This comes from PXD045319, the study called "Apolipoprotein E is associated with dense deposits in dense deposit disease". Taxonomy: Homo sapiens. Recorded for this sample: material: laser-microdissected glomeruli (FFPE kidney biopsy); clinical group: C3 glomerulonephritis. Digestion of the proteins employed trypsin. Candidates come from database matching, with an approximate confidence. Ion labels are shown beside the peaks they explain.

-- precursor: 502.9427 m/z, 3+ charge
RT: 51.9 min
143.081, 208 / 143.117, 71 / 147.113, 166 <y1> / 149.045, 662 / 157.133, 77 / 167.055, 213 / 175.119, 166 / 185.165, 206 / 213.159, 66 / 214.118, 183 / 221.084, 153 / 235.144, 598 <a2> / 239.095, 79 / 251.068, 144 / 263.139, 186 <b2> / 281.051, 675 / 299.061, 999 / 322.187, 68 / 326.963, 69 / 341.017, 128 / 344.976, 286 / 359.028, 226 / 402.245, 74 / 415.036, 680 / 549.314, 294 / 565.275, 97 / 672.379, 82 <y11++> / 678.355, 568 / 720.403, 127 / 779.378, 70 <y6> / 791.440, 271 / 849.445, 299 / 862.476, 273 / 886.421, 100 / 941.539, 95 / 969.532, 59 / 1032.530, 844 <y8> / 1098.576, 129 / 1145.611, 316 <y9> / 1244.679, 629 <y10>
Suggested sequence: YVVLPRPVC[+57.0215]FEK - 99%
Modifications: carbamidomethylation on C9 | Calculated monoisotopic mass: 1505.8065 Da | Share of listed intensity explained: 27% | Cleavages seen: 6 of 11 | Species: Homo sapiens | Order not fixed by the main ion series: P5-R6, P7-E11